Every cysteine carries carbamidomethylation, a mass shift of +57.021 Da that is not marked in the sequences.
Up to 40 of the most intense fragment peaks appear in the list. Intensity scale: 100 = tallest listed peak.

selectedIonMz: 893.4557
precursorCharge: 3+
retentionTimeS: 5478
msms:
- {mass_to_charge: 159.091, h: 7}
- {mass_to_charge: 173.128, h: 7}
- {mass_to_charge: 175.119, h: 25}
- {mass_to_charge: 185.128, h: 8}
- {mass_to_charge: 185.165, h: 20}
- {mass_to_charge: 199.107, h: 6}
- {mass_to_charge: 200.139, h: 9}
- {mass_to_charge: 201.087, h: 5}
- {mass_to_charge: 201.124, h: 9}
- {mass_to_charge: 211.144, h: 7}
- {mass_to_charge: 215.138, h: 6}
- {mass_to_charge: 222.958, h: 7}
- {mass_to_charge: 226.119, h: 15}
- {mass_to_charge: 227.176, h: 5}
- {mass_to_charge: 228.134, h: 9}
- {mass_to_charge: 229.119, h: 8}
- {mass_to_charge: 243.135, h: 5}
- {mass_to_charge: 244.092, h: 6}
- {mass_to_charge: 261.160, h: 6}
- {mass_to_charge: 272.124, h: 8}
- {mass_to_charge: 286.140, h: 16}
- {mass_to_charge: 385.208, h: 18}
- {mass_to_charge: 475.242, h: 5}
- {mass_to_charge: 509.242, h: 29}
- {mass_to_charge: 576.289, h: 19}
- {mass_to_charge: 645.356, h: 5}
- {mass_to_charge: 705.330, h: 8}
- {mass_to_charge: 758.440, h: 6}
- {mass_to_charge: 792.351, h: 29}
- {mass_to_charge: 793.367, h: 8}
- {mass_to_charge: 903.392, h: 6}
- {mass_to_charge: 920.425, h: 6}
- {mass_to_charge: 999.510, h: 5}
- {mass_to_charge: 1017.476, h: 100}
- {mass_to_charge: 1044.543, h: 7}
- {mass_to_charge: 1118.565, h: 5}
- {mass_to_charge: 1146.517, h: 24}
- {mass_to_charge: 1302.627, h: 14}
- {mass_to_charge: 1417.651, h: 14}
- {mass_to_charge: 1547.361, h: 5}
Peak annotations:
175.119	y1
475.242	y3
576.289	y4
705.330	y5
920.425	y7
1017.476	y8
509.242	y8(2+)
1146.517	y9
385.208	b4
903.392	y7-NH3
185.165	a2
201.124	int(LD-CO)
226.119	int(PQ)
229.119	int(LD)
261.160	int(FL)
272.124	int(VDG)
286.140	int(LDG)
159.091	Imm-W
Candidate peptides:
#1 VLDGLVFLFSAVDGVEPQSETNWR [fairly confident]
Modified residues: none | Molecular formula: C122H184N30O38 | Precursor mass error: +2.4 ppm | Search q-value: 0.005 | Precursor neutral mass: 2677.345 Da | Order not shown by the fragments: V1-G4, L5-V15, Q18-S19, N22-W23

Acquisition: Peptides were generated by digestion with trypsin. Peptides were fragmented with HCD and the spectra were recorded on Q Exactive HF.